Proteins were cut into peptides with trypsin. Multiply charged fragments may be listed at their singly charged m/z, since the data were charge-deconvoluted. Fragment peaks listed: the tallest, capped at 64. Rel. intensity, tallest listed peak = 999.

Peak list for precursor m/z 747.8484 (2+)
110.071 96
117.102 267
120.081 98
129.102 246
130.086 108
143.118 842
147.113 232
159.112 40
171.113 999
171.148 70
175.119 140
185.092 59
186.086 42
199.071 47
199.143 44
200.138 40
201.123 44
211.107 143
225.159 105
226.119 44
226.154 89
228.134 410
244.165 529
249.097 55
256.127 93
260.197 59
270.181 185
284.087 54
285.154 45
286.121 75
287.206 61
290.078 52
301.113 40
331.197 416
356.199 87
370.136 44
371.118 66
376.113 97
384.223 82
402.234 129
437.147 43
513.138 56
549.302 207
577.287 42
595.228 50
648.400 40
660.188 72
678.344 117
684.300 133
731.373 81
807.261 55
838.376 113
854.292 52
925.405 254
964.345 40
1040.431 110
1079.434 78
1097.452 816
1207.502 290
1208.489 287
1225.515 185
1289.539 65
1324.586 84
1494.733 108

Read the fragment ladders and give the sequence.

Precursor m/z 747.8484 at 2+ works out to 1493.682 Da neutral mass.

For the y series, read from the C-terminus and start from water plus a proton (19.018):
y1 147.113: +128.095 = K
y2 244.165: +97.052 = P
y3 331.197: +87.032 = S
y4 402.234: +71.037 = A
y5 549.302: +147.068 = F
y6 678.344: +129.042 = E
y7 838.376: +160.032 = C(+57.02)
y8 925.405: +87.029 = S
y9 1040.431: +115.026 = D
y10 1097.452: +57.021 = G
y11 1225.515: +128.063 = Q
y12 1324.586: +99.071 = V
The gap from the last y ion to the whole peptide (MH+) is 170.10, which corresponds to a gap consistent with A + V, or G + L/I

With a proton (1.007) as the starting point, the b ladder from the N-terminus reads:
b2 171.113: +170.106 = a gap consistent with A + V, or G + L/I
b3 270.181: +99.068 = V

Sequence with mass gaps: (170.106 Da)VQGDSC(+57.02)EFASPK.

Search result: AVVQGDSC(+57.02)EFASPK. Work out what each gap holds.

170.106 Da is AV, whose residues add up to 170.106.
Peptide mass: 1493.682 Da (calculated).

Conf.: 0.99
Ions assigned:
| m/z | ion |
|---|---|
| 120.081 | immonium F |
| 129.102 | y1-H2O |
| 130.086 | y1-NH3 |
| 143.118 | a2 |
| 147.113 | y1 |
| 171.113 | b2 |
| 171.148 | internal VV-CO |
| 185.092 | internal SP |
| 186.086 | internal QG |
| 199.143 | internal VV |
| 200.138 | internal VQ-CO |
| 226.154 | y2-H2O |
| 228.134 | internal VQ |
| 244.165 | y2 |
| 256.127 | internal ASP |
| 270.181 | b3 |
| 285.154 | internal VQG |
| 290.078 | internal C(+57.02)E |
| 301.113 | internal QGD |
| 331.197 | y3 |
| 384.223 | y4-H2O |
| 402.234 | y4 |
| 437.147 | internal C(+57.02)EF |
| 549.302 | y5 |
| 678.344 | y6 |
| 838.376 | y7 |
| 925.405 | y8 |
| 1040.431 | y9 |
| 1079.434 | y10-H2O |
| 1097.452 | y10 |
| 1207.502 | y11-H2O |
| 1208.489 | y11-NH3 |
| 1225.515 | y11 |
| 1324.586 | y12 |